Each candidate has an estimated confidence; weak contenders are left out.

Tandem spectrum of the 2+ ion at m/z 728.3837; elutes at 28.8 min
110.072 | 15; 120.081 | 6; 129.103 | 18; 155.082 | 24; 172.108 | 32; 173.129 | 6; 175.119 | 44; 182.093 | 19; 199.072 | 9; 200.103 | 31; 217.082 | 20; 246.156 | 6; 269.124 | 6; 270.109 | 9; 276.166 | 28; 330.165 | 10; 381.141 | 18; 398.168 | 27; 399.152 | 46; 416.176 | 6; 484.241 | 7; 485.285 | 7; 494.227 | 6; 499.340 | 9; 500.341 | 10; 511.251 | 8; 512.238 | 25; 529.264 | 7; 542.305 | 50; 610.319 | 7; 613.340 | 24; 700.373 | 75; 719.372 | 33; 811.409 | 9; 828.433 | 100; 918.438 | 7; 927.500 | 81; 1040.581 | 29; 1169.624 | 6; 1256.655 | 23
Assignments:
m/z 175.119: y1
m/z 246.156: y2
m/z 485.285: y5
m/z 542.305: y6
m/z 613.340: y7
m/z 700.373: y8
m/z 828.433: y9
m/z 927.500: y10
m/z 1040.581: y11
m/z 1169.624: y12
m/z 1256.655: y13
m/z 200.103: b2
m/z 416.176: b4
m/z 529.264: b5
m/z 811.409: y9-NH3
m/z 182.093: b2-H2O
m/z 269.124: b3-H2O
m/z 270.109: b3-NH3
m/z 398.168: b4-H2O
m/z 399.152: b4-NH3
m/z 511.251: b5-H2O
m/z 512.238: b5-NH3
m/z 610.319: b6-H2O
m/z 172.108: a2
m/z 719.372: precursor-H2O^2
m/z 155.082: internal GP
m/z 199.072: internal SE-H2O
m/z 217.082: internal SE
m/z 330.165: internal SEL
Peptide: QASELVQSAGPAAAR, secure, 99%
Modifications: none | Elemental formula: C60H102N20O22 | Cleavages seen: 11 of 14 | Protein match: Membrane protein (MXAN_3588, Q1D6E5) | Residues: 137-151 | Protein's organism: Myxococcus xanthus | Observed mass: 1454.753 Da | Order taken from the database: Q1-A2, P11-A13

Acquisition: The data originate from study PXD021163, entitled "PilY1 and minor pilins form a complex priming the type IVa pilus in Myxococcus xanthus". Species of origin: Myxococcus xanthus DK 1622. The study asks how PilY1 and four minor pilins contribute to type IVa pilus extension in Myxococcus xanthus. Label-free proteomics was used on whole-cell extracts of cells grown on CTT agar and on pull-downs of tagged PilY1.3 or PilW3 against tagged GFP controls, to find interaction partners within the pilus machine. The sample: strain: DK1622 derivative. Digestion: trypsin. The mass spectrometer was Q Exactive.